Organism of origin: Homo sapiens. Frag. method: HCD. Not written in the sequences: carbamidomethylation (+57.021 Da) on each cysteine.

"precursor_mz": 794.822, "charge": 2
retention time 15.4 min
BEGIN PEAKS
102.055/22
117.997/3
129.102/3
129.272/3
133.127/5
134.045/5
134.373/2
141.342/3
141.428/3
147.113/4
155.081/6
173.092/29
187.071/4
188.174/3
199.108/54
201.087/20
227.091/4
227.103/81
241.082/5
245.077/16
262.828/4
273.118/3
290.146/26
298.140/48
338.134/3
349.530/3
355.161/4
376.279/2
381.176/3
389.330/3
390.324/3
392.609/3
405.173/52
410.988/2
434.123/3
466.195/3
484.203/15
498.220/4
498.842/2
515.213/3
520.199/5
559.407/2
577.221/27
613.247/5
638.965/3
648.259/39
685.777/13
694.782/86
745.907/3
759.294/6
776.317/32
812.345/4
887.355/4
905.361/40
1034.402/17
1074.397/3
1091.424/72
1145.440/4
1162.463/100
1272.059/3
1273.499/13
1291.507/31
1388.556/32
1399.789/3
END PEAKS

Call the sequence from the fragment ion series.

The precursor has m/z 794.822 and charge 2+, which gives a neutral mass of 1587.629 Da.

For the y series, read from the C-terminus and start from water plus a proton (19.018):
y1 134.045: +115.027 = D
y2 290.146: +156.101 = R
y3 405.173: +115.027 = D
y4 520.199: +115.026 = D
y5 577.221: +57.022 = G
y6 648.259: +71.038 = A
y7 776.317: +128.058 = Q
y8 905.361: +129.044 = E
y9 1034.402: +129.041 = E
y10 1091.424: +57.022 = G
y11 1162.463: +71.039 = A
y12 1291.507: +129.044 = E
y13 1388.556: +97.049 = P
Difference between MH+ and the last y ion: 200.08 = tentatively A + E, order unknown

b ladder, read from the N-terminal end, beginning with a proton (1.007):
b2 201.087: +200.080 = tentatively A + E, order unknown
b3 298.140: +97.053 = P
b5 498.220: +200.080 = tentatively A + E, order unknown

Combined: <gap 200.080>PEAGEEQAGDDRD. These steps give only the mass of each gap.

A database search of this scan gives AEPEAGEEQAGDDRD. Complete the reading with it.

AE weighs 200.080, for the gap of 200.080.
Calculated mass 1587.628 Da; observed 1587.629 Da.

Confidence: almost certain
Peaks accounted for: 102.055 imm E, 134.045 y1, 173.092 a2, 187.071 int GE, 199.108 int EP-CO, 201.087 b2, 227.103 int EP, 273.118 y2-NH3, 290.146 y2, 298.140 b3, 355.161 int PEAG, 405.173 y3, 484.203 int PEAGE, 498.220 b5, 520.199 y4, 577.221 y5, 613.247 int PEAGEE, 648.259 y6, 685.777 y13-H2O++, 694.782 y13++, 776.317 y7, 887.355 y8-H2O, 905.361 y8, 1034.402 y9, 1074.397 y10-NH3, 1091.424 y10, 1145.440 y11-NH3, 1162.463 y11, 1273.499 y12-H2O, 1291.507 y12, 1388.556 y13